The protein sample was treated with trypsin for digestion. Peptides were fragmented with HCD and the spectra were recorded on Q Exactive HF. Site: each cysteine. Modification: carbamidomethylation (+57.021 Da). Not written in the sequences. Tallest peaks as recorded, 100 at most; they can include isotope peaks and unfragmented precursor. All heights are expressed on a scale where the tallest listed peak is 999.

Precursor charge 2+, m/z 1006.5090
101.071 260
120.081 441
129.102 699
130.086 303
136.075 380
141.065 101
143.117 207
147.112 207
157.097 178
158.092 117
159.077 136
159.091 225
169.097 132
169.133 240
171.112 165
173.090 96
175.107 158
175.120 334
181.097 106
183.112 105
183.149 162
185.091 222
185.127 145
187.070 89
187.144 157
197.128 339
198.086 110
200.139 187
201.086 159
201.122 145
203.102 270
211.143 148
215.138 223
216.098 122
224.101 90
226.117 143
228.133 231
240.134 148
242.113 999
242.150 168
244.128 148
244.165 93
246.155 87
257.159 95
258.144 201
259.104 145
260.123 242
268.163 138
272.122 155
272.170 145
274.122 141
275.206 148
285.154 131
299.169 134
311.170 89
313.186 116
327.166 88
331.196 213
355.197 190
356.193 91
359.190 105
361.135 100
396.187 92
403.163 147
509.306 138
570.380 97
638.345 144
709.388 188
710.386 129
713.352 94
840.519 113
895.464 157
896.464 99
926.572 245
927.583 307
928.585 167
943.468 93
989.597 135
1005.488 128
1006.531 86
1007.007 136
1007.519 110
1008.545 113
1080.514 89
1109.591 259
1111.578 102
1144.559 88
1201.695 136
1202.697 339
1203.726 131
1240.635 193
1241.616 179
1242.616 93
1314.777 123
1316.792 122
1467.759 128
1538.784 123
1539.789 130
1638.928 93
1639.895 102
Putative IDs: {"GSDTLANLMTLWAEAYKK": 0.99}
Formula: C90H142N22O28S
Calculated monoisotopic mass: 2011.0085 Da
Matched intensity: 22%
Bond coverage: 12 of 17
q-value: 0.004
Neutral mass: 2011.003 Da
Specificity: one end was not made by the enzyme
Stretches of unproven order: G1-T4, N7-L8, A15-Y16
Ions assigned: 147.112 y1, 275.206 y2, 509.306 y4, 638.345 y5, 709.388 y6, 895.464 y7, 1008.545 y8, 1109.591 y9, 1240.635 y10, 1467.759 y12, 1538.784 y13, 361.135 b4, 129.102 y1-H2O, 130.086 y1-NH3, 136.075 Imm-Y, 159.091 Imm-W, 710.386 y6+i, 896.464 y7+i, 1539.789 y13+i